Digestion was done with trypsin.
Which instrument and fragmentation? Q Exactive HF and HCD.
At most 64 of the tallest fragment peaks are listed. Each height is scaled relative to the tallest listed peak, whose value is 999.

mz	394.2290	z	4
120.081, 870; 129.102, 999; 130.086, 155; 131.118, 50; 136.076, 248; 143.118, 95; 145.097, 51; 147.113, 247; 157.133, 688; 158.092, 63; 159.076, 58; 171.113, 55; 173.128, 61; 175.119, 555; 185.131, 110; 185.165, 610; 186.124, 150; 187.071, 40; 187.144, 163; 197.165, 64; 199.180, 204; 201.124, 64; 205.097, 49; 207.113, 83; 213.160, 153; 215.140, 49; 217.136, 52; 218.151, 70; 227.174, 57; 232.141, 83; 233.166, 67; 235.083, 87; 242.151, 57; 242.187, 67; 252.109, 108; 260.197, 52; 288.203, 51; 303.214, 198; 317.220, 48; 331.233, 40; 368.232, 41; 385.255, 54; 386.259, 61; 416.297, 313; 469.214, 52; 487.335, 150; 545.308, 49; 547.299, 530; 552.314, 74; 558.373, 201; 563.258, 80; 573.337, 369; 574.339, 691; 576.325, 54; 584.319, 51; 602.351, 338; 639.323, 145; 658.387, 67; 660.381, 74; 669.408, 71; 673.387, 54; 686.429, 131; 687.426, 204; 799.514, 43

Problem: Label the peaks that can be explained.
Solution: y1+ = 175.12 | y2+ = 303.21 | y3+ = 416.30 | y4+ = 487.34 | y5+ = 558.37 | y6+ = 686.43 | y7+ = 799.51 | b2+ = 252.11 | y1-NH3+ = 158.09 | y6-NH3+ = 669.41 | b2-NH3+ = 235.08

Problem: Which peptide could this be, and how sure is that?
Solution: NHTATHLLQAALKR
Est. probability: 0.99